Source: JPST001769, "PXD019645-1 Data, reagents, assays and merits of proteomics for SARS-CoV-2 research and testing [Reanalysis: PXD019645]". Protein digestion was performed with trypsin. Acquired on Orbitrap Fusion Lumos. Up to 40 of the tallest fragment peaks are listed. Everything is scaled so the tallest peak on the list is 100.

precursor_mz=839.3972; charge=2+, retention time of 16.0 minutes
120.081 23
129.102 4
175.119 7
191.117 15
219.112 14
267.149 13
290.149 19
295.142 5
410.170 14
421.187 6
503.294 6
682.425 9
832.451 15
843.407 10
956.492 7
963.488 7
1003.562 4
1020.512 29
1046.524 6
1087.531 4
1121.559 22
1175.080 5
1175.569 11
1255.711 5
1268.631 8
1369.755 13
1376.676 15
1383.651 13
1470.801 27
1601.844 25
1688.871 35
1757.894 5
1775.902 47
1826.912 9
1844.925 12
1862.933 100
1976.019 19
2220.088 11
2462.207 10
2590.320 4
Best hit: FFDFTGMTLDQSLR
Match confidence: confident
Modified residues: none | Molecular formula: C76H112N18O23S | Monoisotopic mass: 1676.7868 Da | Precursor mass error: -4.2 ppm | Cleavages seen: 8 of 13 | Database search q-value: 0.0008 | Measured neutral mass: 1676.780 Da
Interpreted peaks: 175.119 = y1, 503.294 = y4, 832.451 = y7, 963.488 = y8, 1020.512 = y9, 1121.559 = y10, 1268.631 = y11, 1383.651 = y12, 295.142 = b2, 410.170 = b3, 267.149 = a2, 120.081 = imm. F